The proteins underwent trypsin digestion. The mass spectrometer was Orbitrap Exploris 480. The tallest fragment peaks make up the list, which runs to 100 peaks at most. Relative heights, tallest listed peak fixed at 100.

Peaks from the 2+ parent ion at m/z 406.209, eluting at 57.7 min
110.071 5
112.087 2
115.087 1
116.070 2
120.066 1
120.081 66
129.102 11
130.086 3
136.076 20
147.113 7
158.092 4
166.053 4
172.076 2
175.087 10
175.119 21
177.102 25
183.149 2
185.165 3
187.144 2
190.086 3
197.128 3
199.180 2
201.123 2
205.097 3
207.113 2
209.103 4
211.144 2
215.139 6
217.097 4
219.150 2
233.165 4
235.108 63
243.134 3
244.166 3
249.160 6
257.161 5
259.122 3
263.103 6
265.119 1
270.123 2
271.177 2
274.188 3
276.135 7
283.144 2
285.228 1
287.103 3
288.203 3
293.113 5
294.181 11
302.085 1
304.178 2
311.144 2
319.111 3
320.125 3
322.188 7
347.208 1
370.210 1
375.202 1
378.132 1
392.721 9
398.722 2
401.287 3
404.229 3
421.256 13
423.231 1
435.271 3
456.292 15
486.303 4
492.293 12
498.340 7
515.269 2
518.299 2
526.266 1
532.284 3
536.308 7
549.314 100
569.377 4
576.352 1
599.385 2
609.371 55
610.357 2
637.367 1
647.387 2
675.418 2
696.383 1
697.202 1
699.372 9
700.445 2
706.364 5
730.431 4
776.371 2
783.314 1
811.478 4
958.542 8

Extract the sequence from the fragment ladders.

Given a precursor m/z of 406.209 and a charge of 2+, the neutral mass equals 810.403 Da.

y series, C-terminal end first, starting from the mass of water plus a proton (19.018):
y1 175.119: +156.101 = R
y2 274.188: +99.069 = V
y3 421.256: +147.068 = F
y4 492.293: +71.037 = A
y5 549.314: +57.021 = G
y6 696.383: +147.069 = F
Between the last y ion and the whole peptide (MH+): 115.03 = D

From a start of one proton (1.007), the b ions read from the N-terminal end:
b2 263.103: +262.096 = a gap consistent with D + F, or M + M
b3 320.125: +57.022 = G

Peptide: DFGAFVR | calculated mass: 810.402 Da.

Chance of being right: 0.99
Assigned peaks:
112.087,imm(R-NH3)
120.081,imm(F)
158.092,y1-NH3
175.119,y1
177.102,internal FG-CO
205.097,internal FG
235.108,a2
257.161,y2-NH3
263.103,b2
274.188,y2
276.135,internal FGA
320.125,b3
375.202,internal GAFV
404.229,y3-NH3
421.256,y3
492.293,y4
532.284,y5-NH3
549.314,y5
696.383,y6